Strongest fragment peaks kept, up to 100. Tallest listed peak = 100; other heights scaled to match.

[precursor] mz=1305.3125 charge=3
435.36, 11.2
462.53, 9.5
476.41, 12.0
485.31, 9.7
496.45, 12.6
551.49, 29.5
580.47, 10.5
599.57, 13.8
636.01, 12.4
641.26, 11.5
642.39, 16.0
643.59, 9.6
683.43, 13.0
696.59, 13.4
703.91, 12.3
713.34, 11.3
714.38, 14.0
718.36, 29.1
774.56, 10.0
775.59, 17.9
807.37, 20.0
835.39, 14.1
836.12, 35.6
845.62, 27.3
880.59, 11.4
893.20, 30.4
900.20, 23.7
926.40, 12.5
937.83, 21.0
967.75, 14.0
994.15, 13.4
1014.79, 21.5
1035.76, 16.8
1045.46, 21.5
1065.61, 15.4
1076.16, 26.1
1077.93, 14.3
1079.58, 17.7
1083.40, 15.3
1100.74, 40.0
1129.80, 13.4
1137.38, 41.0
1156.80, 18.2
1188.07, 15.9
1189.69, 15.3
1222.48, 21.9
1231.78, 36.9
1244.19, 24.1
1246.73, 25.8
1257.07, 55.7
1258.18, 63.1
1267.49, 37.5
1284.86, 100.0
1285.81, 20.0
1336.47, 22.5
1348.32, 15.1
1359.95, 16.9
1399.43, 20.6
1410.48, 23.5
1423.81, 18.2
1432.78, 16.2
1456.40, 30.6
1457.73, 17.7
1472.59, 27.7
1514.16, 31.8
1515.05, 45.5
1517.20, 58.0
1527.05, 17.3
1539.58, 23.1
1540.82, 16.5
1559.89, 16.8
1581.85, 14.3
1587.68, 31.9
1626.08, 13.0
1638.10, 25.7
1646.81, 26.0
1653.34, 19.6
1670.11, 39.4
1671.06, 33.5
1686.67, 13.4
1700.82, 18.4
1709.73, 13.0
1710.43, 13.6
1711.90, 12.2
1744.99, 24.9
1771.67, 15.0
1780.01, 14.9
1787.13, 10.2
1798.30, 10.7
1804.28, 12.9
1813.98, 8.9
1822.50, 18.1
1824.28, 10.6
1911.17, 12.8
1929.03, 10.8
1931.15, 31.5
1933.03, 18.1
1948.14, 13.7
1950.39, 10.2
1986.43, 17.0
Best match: QAIDAGVDIIDTAVASMSGLTSQPSANSLYYALNGFPR
Chance of being right: 0.60
Ion assignments: 1100.74 (y9), 1670.11 (y15), 1671.06 (y15 isotope), 1188.07 (y22²⁺), 835.39 (y15²⁺), 476.41 (y4), 1929.03 (b20), 774.56 (y7)

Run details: Organism of origin: Staphylococcus aureus subsp. aureus str. Newman. Recorded for this sample: strain: Newman; material: cells; medium: chemically defined medium without methionine; treatment: methionine addition after methionine deprivation; dose: 10 mM methionine. The sample was digested using trypsin. MS2 resolution: low (0.5 m/z tolerance).